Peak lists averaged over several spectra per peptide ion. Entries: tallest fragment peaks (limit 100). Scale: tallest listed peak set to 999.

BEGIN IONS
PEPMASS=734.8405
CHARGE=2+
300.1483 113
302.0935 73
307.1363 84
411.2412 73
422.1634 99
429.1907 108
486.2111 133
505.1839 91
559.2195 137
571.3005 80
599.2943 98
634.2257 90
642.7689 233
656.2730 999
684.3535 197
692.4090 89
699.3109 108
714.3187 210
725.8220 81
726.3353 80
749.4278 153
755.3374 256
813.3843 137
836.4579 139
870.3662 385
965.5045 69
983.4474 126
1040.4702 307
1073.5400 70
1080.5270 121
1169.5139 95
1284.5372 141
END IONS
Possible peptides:
1) ALDEGLDVPHDC[Carbamidomethyl]K: 0.99
Theoretical neutral mass: 1467.6664 Da; Matched intensity: 79%; Bonds covered: 11 of 12; Order not shown by the fragments: C12-K13
Annotation:
b3: 300.15
int. DEG: 302.09
y2: 307.14
y3: 422.16
b4: 429.19
b5: 486.21
y4: 559.22
a6: 571.30
b6: 599.29
y11²⁺: 642.77
y5: 656.27
y12²⁺: 699.31
b7: 714.32
prec-H2O²⁺: 725.82
prec-H2O²⁺ iso1: 726.34
y6: 755.34
b8: 813.38
y7: 870.37
y8: 983.45
y9: 1040.47
y10: 1169.51
y11: 1284.54

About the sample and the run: Material from Zea mays was analysed. MS2 fragmentation method: CID.